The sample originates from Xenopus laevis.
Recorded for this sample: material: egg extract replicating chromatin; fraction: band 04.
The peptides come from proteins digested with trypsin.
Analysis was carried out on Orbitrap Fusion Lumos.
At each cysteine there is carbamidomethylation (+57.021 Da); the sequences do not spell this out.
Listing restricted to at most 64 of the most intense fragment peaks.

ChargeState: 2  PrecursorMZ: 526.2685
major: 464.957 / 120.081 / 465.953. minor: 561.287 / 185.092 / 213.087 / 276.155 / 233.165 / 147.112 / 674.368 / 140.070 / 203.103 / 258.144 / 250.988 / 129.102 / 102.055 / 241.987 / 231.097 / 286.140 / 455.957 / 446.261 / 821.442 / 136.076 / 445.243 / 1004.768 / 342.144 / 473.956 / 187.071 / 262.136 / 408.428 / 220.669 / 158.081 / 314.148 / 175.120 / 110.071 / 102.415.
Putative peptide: ETFIDAVEK
Reliability: near certain
Mods: none
Elemental formula: C47H74N10O17
Theoretical neutral mass: 1050.5233 Da
Precursor error: -0.8 ppm
Explained intensity: 44%
Backbone bonds with an ion: 6 of 8
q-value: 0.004
Order not fixed by the main ion series: E1-T2, A6-V7
Assigned peaks: 147.112 (y1) | 276.155 (y2) | 446.261 (y4) | 561.287 (y5) | 674.368 (y6) | 821.442 (y7) | 231.097 (b2) | 129.102 (y1-H2O) | 258.144 (y2-H2O) | 213.087 (b2-H2O) | 102.055 (a1) | 203.103 (a2) | 187.071 (DA internal) | 286.140 (DAV internal) | 120.081 (imm. F)